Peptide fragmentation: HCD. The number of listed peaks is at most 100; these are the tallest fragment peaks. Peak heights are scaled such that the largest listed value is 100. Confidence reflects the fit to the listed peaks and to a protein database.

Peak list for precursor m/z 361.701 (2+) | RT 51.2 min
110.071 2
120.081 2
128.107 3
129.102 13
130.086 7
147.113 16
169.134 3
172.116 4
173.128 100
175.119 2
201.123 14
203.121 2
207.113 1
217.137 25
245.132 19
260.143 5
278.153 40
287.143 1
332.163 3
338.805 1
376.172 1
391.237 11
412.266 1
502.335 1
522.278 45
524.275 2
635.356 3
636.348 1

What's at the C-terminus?
Residue: lysine (K).

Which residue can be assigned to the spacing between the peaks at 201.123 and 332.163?
That is a gap of 131.040, so it matches methionine (M) (residue mass 131.040).

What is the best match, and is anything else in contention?
SLMIMK
Conf.: 99%

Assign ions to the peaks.
y1-H2O at 129.10; y1-NH3 at 130.09; y1 at 147.11; a2 at 173.13; b2 at 201.12; int. LM-CO at 217.14; int. LM at 245.13; y2-H2O at 260.14; y2 at 278.15; b3 at 332.16; int. MIM at 376.17; y3 at 391.24; y4 at 522.28; y5 at 635.36

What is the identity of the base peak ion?
mz=173.128; ion=a2; description=the first 2 residues (SL), charge 1+, minus CO

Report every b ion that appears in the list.
b2 and b3.

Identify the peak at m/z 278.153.
Identity of m/z 278.153: y2 - the last 2 residues (MK), charge 1+.